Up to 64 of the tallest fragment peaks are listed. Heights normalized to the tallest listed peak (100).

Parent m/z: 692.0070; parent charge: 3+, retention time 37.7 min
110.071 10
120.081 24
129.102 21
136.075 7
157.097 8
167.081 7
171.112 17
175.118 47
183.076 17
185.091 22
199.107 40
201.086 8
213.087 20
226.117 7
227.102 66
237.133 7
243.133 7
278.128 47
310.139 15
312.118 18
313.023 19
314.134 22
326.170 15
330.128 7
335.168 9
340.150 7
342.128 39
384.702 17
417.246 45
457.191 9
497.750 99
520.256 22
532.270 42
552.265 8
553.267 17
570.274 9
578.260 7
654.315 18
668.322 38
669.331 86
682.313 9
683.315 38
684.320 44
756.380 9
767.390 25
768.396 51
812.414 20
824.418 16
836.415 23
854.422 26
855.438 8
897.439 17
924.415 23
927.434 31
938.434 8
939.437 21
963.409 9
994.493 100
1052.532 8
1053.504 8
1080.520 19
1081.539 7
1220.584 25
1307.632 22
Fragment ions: 175.118 = y1, 417.246 = y3, 532.270 = y4, 669.331 = y5, 335.168 = y5^2, 768.396 = y6, 384.702 = y6^2, 897.439 = y7, 994.493 = y8, 497.750 = y8^2, 1220.584 = y10, 654.315 = y11^2, 824.418 = y14^2, 668.322 = b6, 767.390 = b7, 854.422 = b8, 1080.520 = b10, 553.267 = y9-H2O^2, 836.415 = b8-H2O, 157.097 = int. SP-CO, 167.081 = int. SP-H2O, 171.112 = int. PT-CO, 185.091 = int. SP, 199.107 = int. PT, 227.102 = int. PE, 237.133 = int. VH, 243.133 = int. IE, 314.134 = int. SPE, 326.170 = int. PEV, 552.265 = int. PEPEV, 110.071 = Imm-H
Peptide matches:
1) [+42.0106]-GPTEQLVSPEPEVHDIER	0.95
Modifications: acetylation on the N-terminus
Molecular formula: C89H140N24O33
Mass error: -1.1 ppm
Explained intensity: 62%
Cleavages seen: 11 of 17
Taxon: Homo sapiens

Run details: Sample: Homo sapiens. Digestion protease: trypsin. The fragmentation method was HCD.